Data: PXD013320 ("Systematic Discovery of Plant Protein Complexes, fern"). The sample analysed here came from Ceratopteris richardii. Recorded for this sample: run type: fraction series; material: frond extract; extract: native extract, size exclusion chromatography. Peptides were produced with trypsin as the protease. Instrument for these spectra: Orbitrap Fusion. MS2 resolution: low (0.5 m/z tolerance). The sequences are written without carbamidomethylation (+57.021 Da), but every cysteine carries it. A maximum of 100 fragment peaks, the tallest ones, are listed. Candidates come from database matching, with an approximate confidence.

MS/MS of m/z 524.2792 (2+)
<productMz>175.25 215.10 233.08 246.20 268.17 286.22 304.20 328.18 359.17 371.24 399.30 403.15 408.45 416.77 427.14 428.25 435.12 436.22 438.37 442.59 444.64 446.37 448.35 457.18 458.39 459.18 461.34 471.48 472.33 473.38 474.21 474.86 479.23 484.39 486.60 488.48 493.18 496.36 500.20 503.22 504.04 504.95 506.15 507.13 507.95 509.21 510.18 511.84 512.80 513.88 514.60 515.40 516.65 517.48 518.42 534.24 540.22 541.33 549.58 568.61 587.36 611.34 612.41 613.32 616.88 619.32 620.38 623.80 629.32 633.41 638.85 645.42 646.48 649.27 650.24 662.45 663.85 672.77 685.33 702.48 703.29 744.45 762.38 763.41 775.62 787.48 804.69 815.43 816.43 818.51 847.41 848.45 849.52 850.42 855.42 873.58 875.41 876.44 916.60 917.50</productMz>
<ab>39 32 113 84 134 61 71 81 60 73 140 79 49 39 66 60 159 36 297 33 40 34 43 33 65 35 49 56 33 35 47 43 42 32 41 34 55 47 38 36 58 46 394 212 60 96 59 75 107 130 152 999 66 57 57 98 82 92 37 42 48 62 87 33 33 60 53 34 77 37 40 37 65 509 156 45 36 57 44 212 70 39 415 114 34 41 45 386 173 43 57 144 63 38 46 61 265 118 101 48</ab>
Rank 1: ATLLDMVER (99%)
Chemical formula: C44H78N12O15S
Calculated monoisotopic mass: 1046.5430 Da
Bonds covered: 6 of 8
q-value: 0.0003
Taxon: Ceratopteris richardii
Neutral mass: 1046.544 Da
Annotated peaks: 268.17 [b3-H2O], 304.20 [y2], 399.30 [b4], 403.15 [y3], 438.37 [y7²⁺], 515.40 [p-H2O²⁺], 534.24 [y4], 649.27 [y5], 650.24 [y5 13C], 762.38 [y6], 763.41 [y6 13C], 855.42 [b8-H2O], 875.41 [y7], 876.44 [y7 13C]